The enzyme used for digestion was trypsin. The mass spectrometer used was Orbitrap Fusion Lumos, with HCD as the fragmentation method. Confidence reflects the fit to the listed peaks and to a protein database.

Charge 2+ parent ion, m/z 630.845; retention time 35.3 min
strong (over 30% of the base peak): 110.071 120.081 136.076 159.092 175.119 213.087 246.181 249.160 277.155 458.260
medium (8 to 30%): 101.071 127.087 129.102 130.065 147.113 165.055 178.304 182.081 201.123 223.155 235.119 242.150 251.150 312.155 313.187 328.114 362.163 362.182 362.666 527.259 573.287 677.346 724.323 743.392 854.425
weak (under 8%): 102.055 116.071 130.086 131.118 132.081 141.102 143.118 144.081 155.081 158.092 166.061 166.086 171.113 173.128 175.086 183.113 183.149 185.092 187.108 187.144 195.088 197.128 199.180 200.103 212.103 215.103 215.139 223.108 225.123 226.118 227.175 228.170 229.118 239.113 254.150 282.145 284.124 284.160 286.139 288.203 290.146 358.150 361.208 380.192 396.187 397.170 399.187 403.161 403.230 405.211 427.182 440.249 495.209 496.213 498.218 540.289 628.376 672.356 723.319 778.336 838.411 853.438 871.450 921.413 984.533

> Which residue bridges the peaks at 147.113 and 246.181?
Spacing 99.068 -> valine (V), residue mass 99.068.

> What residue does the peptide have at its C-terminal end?
K = lysine.

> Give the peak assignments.
147.113 (y(1) +K), 246.181 (y(2) +V), 361.208 (y(3) +D), 458.260 (y(4) +P), 573.287 (y(5) +D), 672.356 (y(6) +V), 743.392 (y(7) +A), 871.450 (y(8) +Q), 984.533 (y(9) +L), 277.155 (b(2) +LY), 129.102 (y(1)-H2O), 130.086 (y(1)-NH3), 228.170 (y(2)-H2O), 440.249 (y(4)-H2O), 853.438 (y(8)-H2O), 854.425 (y(8)-NH3), 249.160 (a(2)), 286.139 (int AVD), 312.155 (int VDP), 313.187 (int LQA), 328.114 (int DPD), 405.211 (int YLQ), 427.182 (int VDPD), 101.071 (Q immonium), 136.076 (Y immonium)

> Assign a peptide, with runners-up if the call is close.
LYLQAVDPDVK
Est. probability: 0.99

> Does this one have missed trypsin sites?
None.

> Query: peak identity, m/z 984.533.
m/z 984.533 is due to y(9), that is, the last 9 residues (LQAVDPDVK), charge 1+.

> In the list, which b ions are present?
b2.